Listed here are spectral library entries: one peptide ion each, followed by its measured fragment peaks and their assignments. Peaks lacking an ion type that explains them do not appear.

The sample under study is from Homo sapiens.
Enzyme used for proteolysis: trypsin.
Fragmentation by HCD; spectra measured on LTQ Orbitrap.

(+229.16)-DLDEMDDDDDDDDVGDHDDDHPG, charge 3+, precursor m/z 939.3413
173.092 = 999 <y2> / 702.349 = 642 <b4> / 573.307 = 509 <b3> / 948.416 = 368 <b6>
110.071 = 349 <imm H> / 833.390 = 311 <b5> / 1063.441 = 245 <b7> / 964.339 = 222 <y9>
345.196 = 182 <b1> / 483.145 = 175 <DHDD internal> / 231.061 = 172 <DD internal> / 346.087 = 152 <DDD internal>
1293.490 = 141 <b9> / 1178.466 = 128 <b8> / 461.114 = 127 <DDDD internal> / 253.092 = 126 <DH internal>
204.086 = 125 <y4-H2O++> / 458.280 = 123 <b2> / 230.170 = 118 <cleaved tag> / 310.151 = 110 <y3>
1253.932 = 82 <b20++> / 368.119 = 78 <DHD internal> / 540.204 = 73 <y5> / 396.648 = 72 <y7++>
Posterior probability: 99%

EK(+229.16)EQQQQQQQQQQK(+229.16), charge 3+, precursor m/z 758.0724
376.275 = 999 <y1> / 504.333 = 866 <y2> / 632.393 = 763 <y3> / 872.469 = 668 <b5>
487.307 = 663 <b2> / 760.449 = 624 <y4> / 1000.530 = 611 <b6> / 257.124 = 604 <QQ internal>
744.407 = 591 <b4> / 743.422 = 501 <y4-NH3> / 615.364 = 493 <y3-NH3> / 888.507 = 476 <y5>
230.170 = 455 <cleaved tag> / 871.483 = 425 <y5-NH3> / 1128.583 = 391 <b7> / 1016.563 = 370 <y6>
616.350 = 341 <b3> / 854.454 = 339 <b5-H2O> / 726.396 = 331 <b4-H2O> / 469.295 = 280 <b2-H2O>
999.542 = 266 <y6-NH3> / 385.183 = 256 <QQQ internal> / 101.070 = 254 <imm Q> / 598.339 = 250 <b3-H2O>
1127.597 = 244 <y7-NH3> / 1256.645 = 234 <b8> / 1144.622 = 214 <y7> / 982.512 = 212 <b6-H2O>
Posterior probability: 99%